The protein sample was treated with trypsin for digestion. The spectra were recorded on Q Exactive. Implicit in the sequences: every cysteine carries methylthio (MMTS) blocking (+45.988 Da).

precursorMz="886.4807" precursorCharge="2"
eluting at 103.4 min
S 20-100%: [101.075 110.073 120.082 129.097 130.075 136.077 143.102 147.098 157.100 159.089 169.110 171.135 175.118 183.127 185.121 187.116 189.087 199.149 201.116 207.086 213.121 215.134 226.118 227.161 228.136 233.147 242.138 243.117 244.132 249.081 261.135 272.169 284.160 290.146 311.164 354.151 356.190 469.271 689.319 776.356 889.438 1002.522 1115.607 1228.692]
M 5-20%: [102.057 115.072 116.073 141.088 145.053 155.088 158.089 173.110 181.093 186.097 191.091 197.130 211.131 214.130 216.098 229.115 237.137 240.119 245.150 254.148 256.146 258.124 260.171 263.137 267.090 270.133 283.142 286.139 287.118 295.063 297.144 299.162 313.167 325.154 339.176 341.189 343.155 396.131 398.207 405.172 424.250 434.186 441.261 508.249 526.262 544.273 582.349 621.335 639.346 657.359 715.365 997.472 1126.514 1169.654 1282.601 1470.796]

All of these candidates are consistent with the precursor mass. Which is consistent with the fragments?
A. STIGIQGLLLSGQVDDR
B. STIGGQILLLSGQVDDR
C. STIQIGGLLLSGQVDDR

B = STIGGQILLLSGQVDDR.

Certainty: high
Peak annotations:
y1: 175.118
b2: 189.087
internal IGG: 228.136
b3-H2O: 284.160
y2: 290.146
internal IGGQ: 356.190
b5-H2O: 398.207
y3: 405.172
b6-H2O: 526.262
b6: 544.273
b7-H2O: 639.346
b7: 657.359
y6: 689.319
y7: 776.356
y8: 889.438
y9: 1002.522
y10: 1115.607
y11: 1228.692
y14: 1470.796